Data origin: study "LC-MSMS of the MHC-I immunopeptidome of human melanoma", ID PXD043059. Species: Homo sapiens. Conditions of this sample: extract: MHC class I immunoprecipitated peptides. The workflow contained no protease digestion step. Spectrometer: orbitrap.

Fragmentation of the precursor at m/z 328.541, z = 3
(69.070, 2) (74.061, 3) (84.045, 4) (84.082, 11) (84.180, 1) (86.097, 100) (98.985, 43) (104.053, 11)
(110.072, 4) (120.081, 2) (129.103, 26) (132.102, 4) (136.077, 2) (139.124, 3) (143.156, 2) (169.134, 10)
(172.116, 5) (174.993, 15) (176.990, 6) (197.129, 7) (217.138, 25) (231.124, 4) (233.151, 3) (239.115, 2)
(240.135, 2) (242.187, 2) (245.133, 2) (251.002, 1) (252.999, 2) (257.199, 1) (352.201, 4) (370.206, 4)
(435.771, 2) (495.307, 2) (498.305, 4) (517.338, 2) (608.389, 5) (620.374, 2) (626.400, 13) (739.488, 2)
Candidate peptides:
  LMIKKHTL [99%]
Mods: none; Explained intensity: 59%; Bond coverage: 7 of 7; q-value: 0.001; From protein: Synphilin-1 (SNCAIP, Q9Y6H5); Protein's organism: Homo sapiens; Observed mass: 982.601 Da
Labelled peaks: imm(T) at 74.061, imm(K-NH3) at 84.082, imm(L/I) at 86.097, imm(M) at 104.053, imm(H) at 110.072, y1 at 132.102, a2 at 217.138, y2 at 233.151, internal-HT at 239.115, internal-IK at 242.187, b2 at 245.133, internal-KK at 257.199, y3-H2O at 352.201, y3 at 370.206, y7 2+ at 435.771, internal-KKHT at 495.307, y4 at 498.305, y5-H2O at 608.389, y5 at 626.400, y6 at 739.488